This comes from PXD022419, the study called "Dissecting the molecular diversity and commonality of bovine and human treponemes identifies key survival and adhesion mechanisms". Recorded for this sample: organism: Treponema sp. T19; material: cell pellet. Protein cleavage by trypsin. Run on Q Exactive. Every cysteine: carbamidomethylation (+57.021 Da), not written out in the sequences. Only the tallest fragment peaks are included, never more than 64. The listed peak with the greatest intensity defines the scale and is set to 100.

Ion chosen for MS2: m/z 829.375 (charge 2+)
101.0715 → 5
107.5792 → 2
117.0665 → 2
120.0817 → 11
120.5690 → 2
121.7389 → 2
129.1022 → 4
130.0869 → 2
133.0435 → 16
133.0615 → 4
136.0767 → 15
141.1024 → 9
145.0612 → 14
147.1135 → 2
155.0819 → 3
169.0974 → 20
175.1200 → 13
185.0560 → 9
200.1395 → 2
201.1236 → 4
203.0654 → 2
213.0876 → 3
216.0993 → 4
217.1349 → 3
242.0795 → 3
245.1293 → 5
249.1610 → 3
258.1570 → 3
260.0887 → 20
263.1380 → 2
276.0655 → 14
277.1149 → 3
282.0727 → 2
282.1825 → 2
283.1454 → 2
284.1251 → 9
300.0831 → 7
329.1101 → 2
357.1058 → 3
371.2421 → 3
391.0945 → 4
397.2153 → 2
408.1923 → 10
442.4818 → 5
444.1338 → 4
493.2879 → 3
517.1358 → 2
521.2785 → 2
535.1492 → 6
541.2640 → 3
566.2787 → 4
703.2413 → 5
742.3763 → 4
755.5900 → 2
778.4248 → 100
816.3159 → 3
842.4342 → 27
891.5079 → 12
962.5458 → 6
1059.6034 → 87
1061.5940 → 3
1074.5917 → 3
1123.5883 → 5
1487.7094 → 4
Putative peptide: SGDCDPALPFYIM(ox)R
Est. probability: 90%
PTMs: oxidation on M13 | Elemental formula: C72H108N18O23S2 | Theoretical neutral mass: 1656.7276 Da | Bond coverage: 6 of 13 | Precursor neutral mass: 1656.735 Da
Peak labels:
- 117.07: a2
- 120.08: immonium F
- 133.04: immonium C(cam)
- 136.08: immonium Y
- 145.06: b2
- 175.12: y1
- 242.08: b3-H2O
- 258.16: y2-CH4SO
- 260.09: b3
- 282.18: PAL internal
- 284.13: DPA internal
- 371.24: y3-CH4SO
- 391.09: DCD internal
- 408.19: PFY internal
- 517.14: b5-H2O
- 521.28: LPFY internal
- 535.15: b5
- 703.24: b7
- 778.42: y6-CH4SO
- 816.32: b8
- 842.43: y6
- 891.51: y7-CH4SO
- 962.55: y8-CH4SO
- 1059.60: y9-CH4SO
- 1123.59: y9